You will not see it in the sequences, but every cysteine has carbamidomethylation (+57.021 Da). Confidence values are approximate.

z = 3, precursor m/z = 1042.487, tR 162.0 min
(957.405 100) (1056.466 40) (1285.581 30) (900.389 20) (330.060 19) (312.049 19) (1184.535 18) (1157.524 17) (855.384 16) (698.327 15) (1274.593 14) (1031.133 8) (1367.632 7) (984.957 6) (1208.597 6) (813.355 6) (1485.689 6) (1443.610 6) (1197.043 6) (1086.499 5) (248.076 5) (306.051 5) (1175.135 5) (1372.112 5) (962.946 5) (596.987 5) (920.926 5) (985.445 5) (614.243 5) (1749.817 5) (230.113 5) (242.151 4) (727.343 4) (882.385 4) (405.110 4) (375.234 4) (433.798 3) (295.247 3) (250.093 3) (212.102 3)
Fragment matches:
212.10	TQ-H2O internal
230.11	TQ internal
375.23	y3
698.33	y5
813.36	y6
855.38	b18-H2O++
882.39	y7-H2O
900.39	y7
920.93	b19++
957.41	y8
962.95	b20-NH3++
984.96	y18++
1056.47	y9
1086.50	b11
1157.52	b12
1184.54	y10
1274.59	y24++
1285.58	y11
1367.63	b14
1485.69	y13
Match: SSSSTQGVTNHAPLSGESLTQVGSDCYTVR
Confidence: fairly confident, 90%
Other possibilities: -
Mods: only the fixed ones | Molecular formula: C127H205N39O51S | Protein match: Oxysterol-binding protein-related protein 11 (OSBPL11, Q9BXB4) | Protein positions: 474-503 | Taxon: Homo sapiens | Order not shown by the fragments: S1-Q6, G7-H11, P13-L14, S15-E17, S18-L19, C26-Y27, T28-R30

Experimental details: The sample analysed here came from Homo sapiens. The sample: material: cell lysate tryptic digest; method: 1D RP UHPLC-MS/MS, 480 min gradient. Fragment ions were generated by HCD.